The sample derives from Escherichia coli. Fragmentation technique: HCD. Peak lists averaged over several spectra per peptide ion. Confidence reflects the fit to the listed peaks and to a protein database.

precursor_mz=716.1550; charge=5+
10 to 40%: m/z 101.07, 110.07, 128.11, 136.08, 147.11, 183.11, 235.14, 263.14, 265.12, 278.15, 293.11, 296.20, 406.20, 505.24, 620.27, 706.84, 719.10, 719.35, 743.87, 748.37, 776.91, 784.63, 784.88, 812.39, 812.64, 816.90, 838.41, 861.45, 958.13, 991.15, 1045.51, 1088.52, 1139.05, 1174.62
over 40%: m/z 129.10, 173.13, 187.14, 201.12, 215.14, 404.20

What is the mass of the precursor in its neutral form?
The value is 3575.739 Da, the product of (m/z − 1.00728) and 5.

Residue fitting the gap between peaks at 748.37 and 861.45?
A residue mass of 113.08, that of leucine or isoleucine (L/I), matches the observed gap of 113.08.

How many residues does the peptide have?
31 residues long.

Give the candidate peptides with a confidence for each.
VTIEYVMLDHVNDGTEHAHQLAELLKDTPC[Carbamidomethyl]K
Estimated probability: 0.99

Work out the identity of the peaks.
101.07 is imm. Q | 110.07 is imm. H | 129.10 is y1-H2O | 136.08 is imm. Y | 147.11 is y1 | 173.13 is a2 | 183.11 is b2-H2O | 187.14 is internal-TI-CO | 201.12 is b2 | 215.14 is internal-TI | 235.14 is internal-YV-CO | 263.14 is internal-YV | 265.12 is internal-EY-CO | 293.11 is internal-EY | 296.20 is b3-H2O | 404.20 is y3 | 406.20 is internal-IEY | 505.24 is y4 | 620.27 is y5 | 748.37 is y6 | 776.91 is y13++ | 838.41 is y22+++ | 861.45 is y7 | 958.13 is y25+++ | 991.15 is y26+++ | 1045.51 is y27+++ | 1088.52 is y28+++ | 1139.05 is y20++ | 1174.62 is y10

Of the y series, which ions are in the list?
y1, y3, y4, y5, y6, y7, y10, y13, y20, y22, y25, y26, y27 and y28.

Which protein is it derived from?
Dual-specificity RNA methyltransferase RlmN (rlmN, P36979), residues 275 to 305.

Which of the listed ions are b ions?
b2.